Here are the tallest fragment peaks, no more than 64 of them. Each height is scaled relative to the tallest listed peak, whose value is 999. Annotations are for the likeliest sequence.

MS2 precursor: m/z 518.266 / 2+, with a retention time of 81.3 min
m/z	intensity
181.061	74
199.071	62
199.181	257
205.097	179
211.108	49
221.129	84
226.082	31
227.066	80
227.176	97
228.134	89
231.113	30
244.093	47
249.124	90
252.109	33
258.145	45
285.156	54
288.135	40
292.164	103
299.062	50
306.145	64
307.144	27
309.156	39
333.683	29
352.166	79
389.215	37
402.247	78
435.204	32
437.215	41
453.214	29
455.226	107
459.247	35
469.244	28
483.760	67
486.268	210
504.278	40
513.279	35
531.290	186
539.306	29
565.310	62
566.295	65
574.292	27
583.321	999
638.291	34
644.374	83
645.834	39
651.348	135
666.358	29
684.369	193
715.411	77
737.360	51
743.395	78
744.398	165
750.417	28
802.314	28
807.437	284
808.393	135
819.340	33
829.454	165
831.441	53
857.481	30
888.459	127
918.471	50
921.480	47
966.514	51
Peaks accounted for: {"389.215": "y3", "486.268": "y4", "583.321": "y5", "292.164": "y5^2", "684.369": "y6", "831.441": "y7", "888.459": "y8", "205.097": "b2", "352.166": "b3", "453.214": "b4", "258.145": "y2-NH3", "469.244": "y4-NH3", "566.295": "y5-NH3", "666.358": "y6-H2O", "333.683": "y6-H2O^2", "435.204": "b4-H2O", "288.135": "int(GFT-H2O)", "306.145": "int(GFT)", "309.156": "int(PPN)", "437.215": "int(PPNQ)"}
Candidate sequences: {"FGFTPPNQK": 0.99}
Modifications: none | Chemical formula: C49H70N12O13 | Intensity explained: 42% | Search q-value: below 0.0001 | From protein: Large ribosomal subunit protein uL15 (rplO, Q8KAJ0) | Residues: 63-71 | Protein's organism: Chlorobaculum tepidum | Precursor neutral mass: 1034.517 Da
Probable co-eluting peptide: EDQNVHNALENLR, 3+, precursor 517.92. Ions: y3 402.247, y4 531.290, y5 644.374, y6 715.411, y7 829.454, y8 966.514

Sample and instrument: organism=Chlorobaculum tepidum TLS. Recorded for this sample: material: whole cell lysate; time: 40 hours post incubation. Enzyme: trypsin. Spectra were acquired by HCD fragmentation.